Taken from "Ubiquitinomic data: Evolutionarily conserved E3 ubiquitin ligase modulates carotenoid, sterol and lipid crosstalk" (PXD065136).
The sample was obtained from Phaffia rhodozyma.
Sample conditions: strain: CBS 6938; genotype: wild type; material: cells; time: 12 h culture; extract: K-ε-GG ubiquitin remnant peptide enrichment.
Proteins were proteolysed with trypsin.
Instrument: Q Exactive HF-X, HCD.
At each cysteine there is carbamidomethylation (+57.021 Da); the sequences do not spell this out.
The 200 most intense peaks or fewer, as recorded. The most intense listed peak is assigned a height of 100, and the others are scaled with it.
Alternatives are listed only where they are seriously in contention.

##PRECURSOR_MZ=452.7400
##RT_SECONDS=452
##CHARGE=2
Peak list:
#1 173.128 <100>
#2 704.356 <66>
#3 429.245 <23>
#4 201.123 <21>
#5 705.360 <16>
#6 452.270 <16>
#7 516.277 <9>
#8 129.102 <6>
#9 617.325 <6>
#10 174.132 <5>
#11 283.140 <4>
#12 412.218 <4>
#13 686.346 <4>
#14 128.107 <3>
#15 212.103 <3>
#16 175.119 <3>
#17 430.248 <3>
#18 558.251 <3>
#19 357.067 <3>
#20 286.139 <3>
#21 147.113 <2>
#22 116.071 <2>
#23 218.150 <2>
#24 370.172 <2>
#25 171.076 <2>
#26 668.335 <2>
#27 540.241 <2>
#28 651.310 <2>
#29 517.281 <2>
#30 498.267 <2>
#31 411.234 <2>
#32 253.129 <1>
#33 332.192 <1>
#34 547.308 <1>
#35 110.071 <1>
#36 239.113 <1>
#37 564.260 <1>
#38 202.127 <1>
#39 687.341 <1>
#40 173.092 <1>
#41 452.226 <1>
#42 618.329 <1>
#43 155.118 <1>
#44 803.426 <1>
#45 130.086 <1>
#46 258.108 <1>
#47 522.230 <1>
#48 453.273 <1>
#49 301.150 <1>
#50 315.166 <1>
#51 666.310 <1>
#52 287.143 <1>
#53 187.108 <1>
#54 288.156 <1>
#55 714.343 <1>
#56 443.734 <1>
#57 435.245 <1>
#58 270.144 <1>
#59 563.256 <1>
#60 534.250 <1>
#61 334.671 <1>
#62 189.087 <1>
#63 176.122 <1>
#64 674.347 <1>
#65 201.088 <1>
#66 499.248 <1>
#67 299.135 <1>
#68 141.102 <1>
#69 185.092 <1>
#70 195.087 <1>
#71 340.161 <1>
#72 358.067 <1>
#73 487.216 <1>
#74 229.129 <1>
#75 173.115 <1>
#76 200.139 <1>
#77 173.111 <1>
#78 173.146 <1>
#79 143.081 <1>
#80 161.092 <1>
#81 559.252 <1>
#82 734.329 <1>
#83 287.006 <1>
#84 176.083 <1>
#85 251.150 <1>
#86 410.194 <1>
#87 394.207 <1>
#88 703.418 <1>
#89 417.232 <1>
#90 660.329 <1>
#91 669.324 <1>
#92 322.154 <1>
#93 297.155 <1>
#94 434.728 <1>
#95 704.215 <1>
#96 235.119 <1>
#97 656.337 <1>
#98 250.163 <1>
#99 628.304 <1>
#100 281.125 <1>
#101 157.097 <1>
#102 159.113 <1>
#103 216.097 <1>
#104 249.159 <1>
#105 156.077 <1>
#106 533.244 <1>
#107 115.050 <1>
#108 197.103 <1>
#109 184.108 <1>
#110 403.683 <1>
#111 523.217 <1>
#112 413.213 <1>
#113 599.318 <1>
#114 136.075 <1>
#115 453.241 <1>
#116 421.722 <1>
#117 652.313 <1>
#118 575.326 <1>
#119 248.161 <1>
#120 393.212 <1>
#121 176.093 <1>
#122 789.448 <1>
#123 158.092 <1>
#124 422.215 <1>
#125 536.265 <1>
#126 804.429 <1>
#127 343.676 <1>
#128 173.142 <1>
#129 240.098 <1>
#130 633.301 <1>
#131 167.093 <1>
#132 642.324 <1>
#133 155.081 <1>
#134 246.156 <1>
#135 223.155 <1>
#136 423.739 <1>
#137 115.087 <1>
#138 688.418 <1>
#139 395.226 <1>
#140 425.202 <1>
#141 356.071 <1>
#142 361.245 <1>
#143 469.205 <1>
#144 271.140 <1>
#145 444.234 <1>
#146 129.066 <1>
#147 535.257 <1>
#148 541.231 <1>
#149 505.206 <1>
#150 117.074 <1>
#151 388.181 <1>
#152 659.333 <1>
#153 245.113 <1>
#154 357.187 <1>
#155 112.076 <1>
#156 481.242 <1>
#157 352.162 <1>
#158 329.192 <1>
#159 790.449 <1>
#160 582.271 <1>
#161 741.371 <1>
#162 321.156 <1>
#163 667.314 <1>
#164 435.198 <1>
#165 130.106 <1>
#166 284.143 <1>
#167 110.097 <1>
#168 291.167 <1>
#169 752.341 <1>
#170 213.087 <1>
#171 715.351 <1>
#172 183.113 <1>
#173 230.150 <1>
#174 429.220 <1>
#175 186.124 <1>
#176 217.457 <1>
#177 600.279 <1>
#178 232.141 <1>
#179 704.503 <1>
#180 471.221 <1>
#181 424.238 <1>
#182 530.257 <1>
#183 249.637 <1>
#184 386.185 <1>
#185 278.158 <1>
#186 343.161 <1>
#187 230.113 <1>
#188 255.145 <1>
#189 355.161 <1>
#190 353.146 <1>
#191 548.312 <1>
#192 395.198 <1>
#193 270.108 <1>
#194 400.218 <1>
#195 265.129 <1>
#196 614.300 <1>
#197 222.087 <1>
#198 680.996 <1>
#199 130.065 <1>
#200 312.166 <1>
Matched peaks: 147.11 y1, 218.15 y2, 332.19 y3, 429.25 y4, 516.28 y5, 617.33 y6, 704.36 y7, 803.43 y8, 201.12 b2, 288.16 b3, 129.10 y1-H2O, 130.09 y1-NH3, 200.14 y2-H2O, 315.17 y3-NH3, 411.23 y4-H2O, 412.22 y4-NH3, 498.27 y5-H2O, 499.25 y5-NH3, 249.64 y5-H2O++, 599.32 y6-H2O, 686.35 y7-H2O, 343.68 y7-H2O++, 393.21 y8-H2O++, 183.11 b2-H2O, 270.14 b3-H2O, 669.32 b7-H2O, 173.13 a2, 443.73 prec-H2O++, 157.10 internal SP-CO, 159.11 internal VS-CO, 161.09 internal ST-CO, 171.08 internal ST-H2O, 184.11 internal PN-CO, 185.09 internal SP, 187.11 internal VS, 189.09 internal ST, 212.10 internal PN, 281.13 internal SPN-H2O, 283.14 internal PNA, 286.14 internal TSP, 299.14 internal SPN, 370.17 internal SPNA, 130.11 y1-H2O isotope, 174.13 a2 isotope, 202.13 b2 isotope, 284.14 internal PNA isotope, 287.14 internal TSP isotope, 430.25 y4 isotope, 444.23 prec-H2O++ isotope, 517.28 y5 isotope, 618.33 y6 isotope, 705.36 y7 isotope, 804.43 y8 isotope
Ranking:
  TVSTSPNAK: confident
PTMs: none; Chemical formula: C37H65N11O15; Error: -0.8 ppm; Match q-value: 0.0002; Stretches of unproven order: none